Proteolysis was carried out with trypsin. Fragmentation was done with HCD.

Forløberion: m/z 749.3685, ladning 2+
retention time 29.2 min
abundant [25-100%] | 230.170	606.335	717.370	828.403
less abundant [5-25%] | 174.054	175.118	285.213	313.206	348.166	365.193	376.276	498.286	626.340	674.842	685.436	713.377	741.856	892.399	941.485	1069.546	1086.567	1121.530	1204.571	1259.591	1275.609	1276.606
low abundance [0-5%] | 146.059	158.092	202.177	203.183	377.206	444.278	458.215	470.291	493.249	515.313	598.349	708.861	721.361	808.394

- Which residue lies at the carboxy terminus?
  R = arginine.

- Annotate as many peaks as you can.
  175.118 -> y1 | 365.193 -> y2 | 493.249 -> y3 | 606.335 -> y4 | 721.361 -> y5 | 808.394 -> y6 | 1121.530 -> y9 | 377.206 -> b1 | 892.399 -> b6 | 158.092 -> y1-NH3 | 348.166 -> y2-NH3 | 498.286 -> b3-CH4SO | 626.340 -> b4-CH4SO | 713.377 -> b5-CH4SO | 828.403 -> b6-CH4SO | 941.485 -> b7-CH4SO | 1069.546 -> b8-CH4SO | 717.370 -> precursor-CH4SO++ | 230.170 -> whole tag

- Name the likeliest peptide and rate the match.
  [+229.1629]-M[+15.9949]GQQSDIQW[+3.9949]R
How sure: very likely